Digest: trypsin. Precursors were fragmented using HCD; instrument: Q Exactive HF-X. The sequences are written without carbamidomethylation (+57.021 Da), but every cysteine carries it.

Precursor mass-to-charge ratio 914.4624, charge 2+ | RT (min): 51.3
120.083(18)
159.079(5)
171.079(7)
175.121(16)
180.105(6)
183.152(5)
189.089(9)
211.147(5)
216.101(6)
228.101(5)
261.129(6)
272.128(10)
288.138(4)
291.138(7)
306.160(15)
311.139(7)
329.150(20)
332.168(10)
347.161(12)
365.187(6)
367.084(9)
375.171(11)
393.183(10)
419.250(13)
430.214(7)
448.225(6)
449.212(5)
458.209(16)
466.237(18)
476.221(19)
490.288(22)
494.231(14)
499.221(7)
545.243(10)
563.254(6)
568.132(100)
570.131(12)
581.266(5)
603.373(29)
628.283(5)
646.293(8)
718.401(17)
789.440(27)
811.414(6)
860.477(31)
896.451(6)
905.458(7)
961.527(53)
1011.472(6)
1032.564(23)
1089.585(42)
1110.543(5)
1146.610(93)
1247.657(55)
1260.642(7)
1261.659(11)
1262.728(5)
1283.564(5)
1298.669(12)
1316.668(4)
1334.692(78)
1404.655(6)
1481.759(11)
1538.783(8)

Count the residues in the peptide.
Length: 19 residues.

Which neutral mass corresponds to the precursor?
M = (m/z − 1.00728) × 2 = 1826.910 Da.

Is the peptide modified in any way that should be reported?
No, none.

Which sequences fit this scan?
TSTGFSTGGATAADIALMR 99%

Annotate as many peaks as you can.
1146.61 [y12+]; 1334.69 [y14+]; 1247.66 [y13+]; 961.53 [y9+]; 1089.59 [y11+]; 860.48 [y8+]; 603.37 [y5+]; 789.44 [y7+]; 1032.56 [y10+]; 490.29 [y4+]; 329.15 [b4-H2O+]; 476.22 [b5-H2O+]; 466.24 [a5+]; 120.08 [imm(F)]; 718.40 [y6+]; 175.12 [y1+]; 306.16 [y2+]; 494.23 [b5+]; 419.25 [y3+]; 347.16 [b4+]; 1481.76 [y15+]; 393.18 [int STGF]; 272.13 [b3-H2O+]; 189.09 [b2+]; 1538.78 [y16+]; 171.08 [b2-H2O+]; 905.46 [prec-H2O++]; 563.25 [b6-H2O+]; 216.10 [int TGG]; 811.41 [y17-H2O++]; 581.27 [b6+]; 159.08 [int TG]